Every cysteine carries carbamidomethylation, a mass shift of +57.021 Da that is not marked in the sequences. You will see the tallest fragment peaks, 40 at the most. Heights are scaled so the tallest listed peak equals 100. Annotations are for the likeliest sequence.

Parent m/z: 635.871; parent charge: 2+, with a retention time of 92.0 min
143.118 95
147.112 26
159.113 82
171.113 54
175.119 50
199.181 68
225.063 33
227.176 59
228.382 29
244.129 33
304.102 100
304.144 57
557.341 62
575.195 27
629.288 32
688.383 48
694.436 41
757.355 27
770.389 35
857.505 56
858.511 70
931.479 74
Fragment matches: 931.48 is y8, 199.18 is a2, 557.34 is y5, 227.18 is b2, 175.12 is y1, 688.38 is y6
ID: LLIGWMPTAIR
Confidence in the match: 0.99
Formula: C60H99N15O13S
Monoisotopic mass: 1269.7267 Da
Intensity explained: 31%
Bonds covered: 5 of 10
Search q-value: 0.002
From protein: Nucleoporin 160 (NUP160, F1MZR0)
Protein positions: 232-242
Measured neutral mass: 1269.727 Da
Order taken from the database: G4-W5, P7-I10

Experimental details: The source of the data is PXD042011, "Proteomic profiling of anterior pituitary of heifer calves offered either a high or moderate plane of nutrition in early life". Taxon: Bos taurus. Experimental condition: material: anterior pituitary; time: 21 weeks of age. Protease for the digest: trypsin. Spectra from Q Exactive HF, fragmentation method HCD.